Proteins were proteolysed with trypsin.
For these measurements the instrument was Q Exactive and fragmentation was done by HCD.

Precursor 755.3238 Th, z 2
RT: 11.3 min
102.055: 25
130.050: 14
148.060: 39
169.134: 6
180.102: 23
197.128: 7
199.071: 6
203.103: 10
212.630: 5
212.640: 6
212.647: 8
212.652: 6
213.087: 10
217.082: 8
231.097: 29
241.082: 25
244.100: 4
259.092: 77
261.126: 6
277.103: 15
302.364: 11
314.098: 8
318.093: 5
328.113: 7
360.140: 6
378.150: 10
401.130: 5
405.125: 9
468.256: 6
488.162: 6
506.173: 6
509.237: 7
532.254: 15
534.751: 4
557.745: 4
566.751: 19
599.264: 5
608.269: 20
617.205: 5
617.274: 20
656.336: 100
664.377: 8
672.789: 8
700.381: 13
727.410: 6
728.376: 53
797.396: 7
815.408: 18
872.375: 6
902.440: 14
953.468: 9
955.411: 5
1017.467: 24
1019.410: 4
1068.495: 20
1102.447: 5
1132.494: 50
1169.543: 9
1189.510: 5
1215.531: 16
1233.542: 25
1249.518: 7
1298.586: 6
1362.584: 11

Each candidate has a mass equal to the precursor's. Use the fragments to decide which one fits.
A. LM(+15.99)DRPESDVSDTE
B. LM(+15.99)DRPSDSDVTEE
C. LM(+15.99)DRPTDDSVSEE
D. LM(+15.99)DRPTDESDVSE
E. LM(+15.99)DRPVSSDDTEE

E, sequence LM(+15.99)DRPVSSDDTEE. Count the b and y ions that match: 5 for A, 11 for B, 8 for C, 5 for D and 16 for E.

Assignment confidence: 99%
Peaks accounted for: 259.092 y2-H2O, 728.376 b6, 1132.494 b10, 148.060 y1, 231.097 internal-TE, 102.055 immonium E, 1233.542 b11, 1017.467 b9, 1068.495 b10-CH4SO, 608.269 b11-H2O(2+), 617.274 b11(2+), 566.751 b10(2+), 815.408 b7, 1215.531 b11-H2O, 532.254 b4, 277.103 y2, 130.050 y1-H2O, 902.440 b8, 700.381 a6, 1362.584 b12, 213.087 internal-TE-H2O, 203.103 internal-TE-CO, 378.150 y3, 1169.543 b11-CH4SO, 405.125 internal-SSDD, 953.468 b9-CH4SO, 672.789 b12-H2O(2+), 664.377 b6-CH4SO, 217.082 internal-DT, 509.237 b9(2+), 1249.518 y11, 197.128 b2-CH4SO, 797.396 b7-H2O, 1298.586 b12-CH4SO, 199.071 internal-DT-H2O, 261.126 b2, 468.256 b4-CH4SO, 360.140 y3-H2O, 318.093 internal-SDD, 557.745 b10-H2O(2+)